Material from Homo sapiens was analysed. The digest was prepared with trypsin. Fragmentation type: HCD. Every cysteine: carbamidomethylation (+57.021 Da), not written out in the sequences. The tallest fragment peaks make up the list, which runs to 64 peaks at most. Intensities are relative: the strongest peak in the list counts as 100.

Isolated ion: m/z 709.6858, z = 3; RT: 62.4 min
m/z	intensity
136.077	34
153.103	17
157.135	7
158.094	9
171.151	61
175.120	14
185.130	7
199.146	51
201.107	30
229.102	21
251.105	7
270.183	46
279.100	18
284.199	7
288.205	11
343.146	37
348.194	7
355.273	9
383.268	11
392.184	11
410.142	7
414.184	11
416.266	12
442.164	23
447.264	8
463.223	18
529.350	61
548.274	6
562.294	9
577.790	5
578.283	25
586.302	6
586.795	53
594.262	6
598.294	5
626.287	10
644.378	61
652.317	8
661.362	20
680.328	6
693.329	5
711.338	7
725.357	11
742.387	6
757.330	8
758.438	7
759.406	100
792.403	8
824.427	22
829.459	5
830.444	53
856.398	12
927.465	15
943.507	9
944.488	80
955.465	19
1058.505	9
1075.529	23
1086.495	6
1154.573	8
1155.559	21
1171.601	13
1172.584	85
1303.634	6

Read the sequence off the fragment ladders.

The precursor's neutral mass is 2126.036 Da, given m/z 709.6858 and charge 3+.

y ladder, starting at 19.018 for water plus a proton, read from the C-terminus:
y1 175.120: +156.102 = R
y2 288.205: +113.085 = L/I
y3 416.266: +128.061 = Q
y4 529.350: +113.084 = L/I
y5 644.378: +115.028 = D
y6 759.406: +115.028 = maybe D
y7 830.444: +71.038 = A
y8 944.488: +114.044 = N
y9 1075.529: +131.041 = M
y10 1172.584: +97.055 = P
y11 1303.634: +131.050 = M
How far from the last y ion to MH+? 823.41 = an open gap

b series, read from the N-terminus, starting from a proton (1.007):
b2 199.146: +198.139 = maybe V + V
b3 270.183: +71.037 = A
b4 383.268: +113.085 = L/I
b6 661.362: +278.094 = a mass that would fit D + Y, or F + M, or M + M(+15.99)
b7 824.427: +163.065 = Y
b8 955.465: +131.038 = M

Partial sequence: [198.139]AL[278.094]YMPMNA[115.028]DLQLR. L stands for leucine or isoleucine, which have the same mass.

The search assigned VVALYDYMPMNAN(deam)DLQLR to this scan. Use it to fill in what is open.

The gap of 198.139 is VV, calculated 198.137.
The gap of 278.094 is YD, calculated 278.090.
The gap of 115.028 is N(deam), calculated 115.027.
Calculated mass 2126.018 Da; observed 2126.036 Da.

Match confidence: 99%
Ion assignments:
175.120  y1
288.205  y2
416.266  y3
529.350  y4
644.378  y5
759.406  y6
830.444  y7
944.488  y8
1075.529  y9
1172.584  y10
586.795  y10^2
1303.634  y11
652.317  y11^2
199.146  b2
270.183  b3
383.268  b4
661.362  b6
824.427  b7
955.465  b8
158.094  y1-NH3
927.465  y8-NH3
1058.505  y9-NH3
1154.573  y10-H2O
1155.559  y10-NH3
577.790  y10-H2O^2
578.283  y10-NH3^2
171.151  a2
355.273  a4
157.135  int(AL-CO)
185.130  int(AL)
201.107  int(MP-CO)
229.102  int(MP)
251.105  int(YD-CO)
279.100  int(YD)
284.199  int(VAL)
343.146  int(PMN)
348.194  int(ALY)
392.184  int(LYD)
410.142  int(DYM)
414.184  int(PMNA)
442.164  int(YDY)
447.264  int(VALY)
463.223  int(ALYD)
136.077  imm(Y)